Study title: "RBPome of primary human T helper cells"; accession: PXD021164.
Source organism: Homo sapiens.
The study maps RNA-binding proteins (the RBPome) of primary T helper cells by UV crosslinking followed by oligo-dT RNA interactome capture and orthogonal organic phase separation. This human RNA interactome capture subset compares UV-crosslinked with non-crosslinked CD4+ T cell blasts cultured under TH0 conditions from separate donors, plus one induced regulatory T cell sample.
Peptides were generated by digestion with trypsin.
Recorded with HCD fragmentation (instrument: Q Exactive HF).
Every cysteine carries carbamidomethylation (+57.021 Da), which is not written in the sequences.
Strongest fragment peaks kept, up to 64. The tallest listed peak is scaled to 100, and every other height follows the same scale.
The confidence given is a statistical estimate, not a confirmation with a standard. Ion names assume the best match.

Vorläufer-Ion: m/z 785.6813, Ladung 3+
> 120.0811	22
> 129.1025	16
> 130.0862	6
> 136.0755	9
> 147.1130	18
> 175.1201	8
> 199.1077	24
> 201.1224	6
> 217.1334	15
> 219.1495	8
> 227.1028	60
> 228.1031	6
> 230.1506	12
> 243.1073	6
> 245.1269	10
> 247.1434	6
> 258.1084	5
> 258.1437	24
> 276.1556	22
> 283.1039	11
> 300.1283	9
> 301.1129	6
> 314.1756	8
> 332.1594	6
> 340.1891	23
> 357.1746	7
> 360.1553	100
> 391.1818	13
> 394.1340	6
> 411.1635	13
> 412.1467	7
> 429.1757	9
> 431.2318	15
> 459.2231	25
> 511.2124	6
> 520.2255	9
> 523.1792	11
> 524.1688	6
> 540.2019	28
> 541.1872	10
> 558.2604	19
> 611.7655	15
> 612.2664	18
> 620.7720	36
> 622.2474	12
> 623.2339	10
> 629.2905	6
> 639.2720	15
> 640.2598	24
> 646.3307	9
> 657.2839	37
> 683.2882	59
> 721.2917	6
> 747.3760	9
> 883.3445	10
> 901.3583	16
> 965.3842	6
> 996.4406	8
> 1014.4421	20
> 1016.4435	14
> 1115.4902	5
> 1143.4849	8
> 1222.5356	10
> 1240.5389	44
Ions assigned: 147.1130: y1+, 276.1556: y2+, 391.1818: y3+, 520.2255: y4+, 683.2882: y5+, 901.3583: y6+, 1014.4421: y7+, 1143.4849: y8+, 1240.5389: y9+, 620.7720: y9++, 301.1129: b3+, 429.1757: b4+, 657.2839: b6+, 129.1025: y1-H2O+, 130.0862: y1-NH3+, 258.1437: y2-H2O+, 883.3445: y6-H2O+, 996.4406: y7-H2O+, 1222.5356: y9-H2O+, 611.7655: y9-H2O++, 283.1039: b3-H2O+, 411.1635: b4-H2O+, 412.1467: b4-NH3+, 540.2019: b5-H2O+, 541.1872: b5-NH3+, 639.2720: b6-H2O+, 640.2598: b6-NH3+, 629.2905: a6+, 199.1077: int(PE-CO), 217.1334: int(PF-CO), 227.1028: int(PE), 243.1073: int(NQ), 245.1269: int(PF), 258.1084: int(QE), 300.1283: int(GNQ), 332.1594: int(LW[Dioxidation]), 340.1891: int(PEL), 357.1746: int(QEV), 360.1553: int(PFD), 459.2231: int(VPFD), 558.2604: int(PELW[Dioxidation]), 120.0811: imm(F), 136.0755: imm(Y), 612.2664: y9-H2O++ iso1
Shortlist:
  EGNQEVPFDVPELW[Dioxidation]YEDEK [high]
Elemental formula: C105H147N23O39; Calculated mass: 2354.0227 Da; Intensity explained: 83%; From protein: Leucine-rich PPR motif-containing protein, mitochondrial (LRPPRC, P42704); Protein positions: 1002-1020; Precursor neutral mass: 2354.022 Da